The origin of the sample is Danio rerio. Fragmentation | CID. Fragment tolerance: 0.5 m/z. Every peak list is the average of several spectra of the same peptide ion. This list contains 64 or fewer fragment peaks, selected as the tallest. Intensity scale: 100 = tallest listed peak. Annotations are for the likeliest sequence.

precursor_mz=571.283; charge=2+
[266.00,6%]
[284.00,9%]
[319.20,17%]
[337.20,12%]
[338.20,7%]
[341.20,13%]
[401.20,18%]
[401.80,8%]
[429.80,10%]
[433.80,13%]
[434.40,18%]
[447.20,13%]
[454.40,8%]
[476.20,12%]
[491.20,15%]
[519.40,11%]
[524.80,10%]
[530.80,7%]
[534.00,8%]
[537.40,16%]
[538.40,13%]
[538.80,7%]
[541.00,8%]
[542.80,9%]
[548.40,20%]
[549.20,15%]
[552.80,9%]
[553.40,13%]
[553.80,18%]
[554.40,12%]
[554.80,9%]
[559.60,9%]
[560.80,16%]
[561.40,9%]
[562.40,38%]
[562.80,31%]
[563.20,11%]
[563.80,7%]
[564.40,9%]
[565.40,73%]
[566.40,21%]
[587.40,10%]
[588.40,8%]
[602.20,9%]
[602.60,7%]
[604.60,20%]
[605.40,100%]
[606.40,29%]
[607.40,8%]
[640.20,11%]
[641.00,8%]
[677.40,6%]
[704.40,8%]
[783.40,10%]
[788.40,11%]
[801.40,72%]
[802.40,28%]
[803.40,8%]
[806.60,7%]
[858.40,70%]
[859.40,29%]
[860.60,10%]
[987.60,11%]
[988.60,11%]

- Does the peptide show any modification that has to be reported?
  Negative.

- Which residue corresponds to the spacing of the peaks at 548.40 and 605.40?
  With a residue mass of 57.02, glycine (G) matches the gap of 57.00.

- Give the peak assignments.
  [(319.20, "y3"), (447.20, "y4"), (548.40, "y5"), (605.40, "y6"), (704.40, "y7"), (801.40, "y8"), (858.40, "y9"), (429.80, "y9++"), (987.60, "y10"), (542.80, "y11++"), (284.00, "b3"), (341.20, "b4"), (537.40, "b6"), (783.40, "y8-H2O"), (534.00, "y11-H2O++"), (266.00, "b3-H2O"), (677.40, "b8-H2O"), (806.60, "b9-NH3"), (562.40, "p-H2O++"), (606.40, "y6 M+1"), (802.40, "y8 M+1"), (859.40, "y9 M+1")]

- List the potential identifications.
  GPEGPVGTQGSR (0.99)

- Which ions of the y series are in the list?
  y3, y4, y5, y6, y7, y8, y9, y10 and y11.